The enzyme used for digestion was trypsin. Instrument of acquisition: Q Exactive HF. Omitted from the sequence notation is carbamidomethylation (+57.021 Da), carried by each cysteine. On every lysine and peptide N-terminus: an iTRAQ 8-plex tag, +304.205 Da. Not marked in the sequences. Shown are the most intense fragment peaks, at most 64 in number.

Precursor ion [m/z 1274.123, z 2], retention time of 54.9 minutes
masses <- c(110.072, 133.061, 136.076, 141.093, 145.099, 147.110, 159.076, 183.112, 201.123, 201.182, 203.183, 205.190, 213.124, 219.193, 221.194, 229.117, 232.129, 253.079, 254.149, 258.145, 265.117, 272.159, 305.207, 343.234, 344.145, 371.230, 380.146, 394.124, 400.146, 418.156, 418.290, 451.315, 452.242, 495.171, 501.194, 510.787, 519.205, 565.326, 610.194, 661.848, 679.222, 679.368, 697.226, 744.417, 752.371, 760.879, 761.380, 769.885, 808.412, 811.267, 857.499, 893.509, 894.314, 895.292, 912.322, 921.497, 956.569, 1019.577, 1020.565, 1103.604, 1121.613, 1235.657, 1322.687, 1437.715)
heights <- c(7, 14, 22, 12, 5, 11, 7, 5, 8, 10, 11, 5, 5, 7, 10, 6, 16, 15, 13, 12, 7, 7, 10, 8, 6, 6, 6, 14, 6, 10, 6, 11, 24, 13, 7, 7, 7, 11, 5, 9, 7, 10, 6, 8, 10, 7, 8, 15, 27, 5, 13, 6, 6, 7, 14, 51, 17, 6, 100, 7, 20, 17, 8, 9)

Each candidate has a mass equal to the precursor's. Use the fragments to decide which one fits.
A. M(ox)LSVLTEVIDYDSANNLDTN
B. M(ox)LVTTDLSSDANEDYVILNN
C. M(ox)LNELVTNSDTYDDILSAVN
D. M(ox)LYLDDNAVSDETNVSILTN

Answer: C (M(ox)LNELVTNSDTYDDILSAVN).

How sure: confident
What each peak is: {"133.06": "y1", "136.08": "immonium Y", "159.08": "internal SA", "183.11": "internal VT-H2O", "201.12": "internal VT", "229.12": "internal DI", "232.13": "y2", "254.15": "internal LSA-H2O", "258.15": "internal SAV", "265.12": "internal TY", "272.16": "internal LSA", "344.15": "internal DDI", "371.23": "internal LSAV", "380.15": "internal DTY", "394.12": "internal YDD", "418.16": "internal TNSD", "452.24": "b1", "495.17": "internal DTYD", "565.33": "b2", "679.37": "b3", "744.42": "b4-CH4SO", "808.41": "b4", "857.50": "b5-CH4SO", "893.51": "a5", "921.50": "b5", "956.57": "b6-CH4SO", "1020.57": "b6", "1103.60": "b7-H2O", "1121.61": "b7", "1235.66": "b8", "1322.69": "b9", "1437.72": "b10"}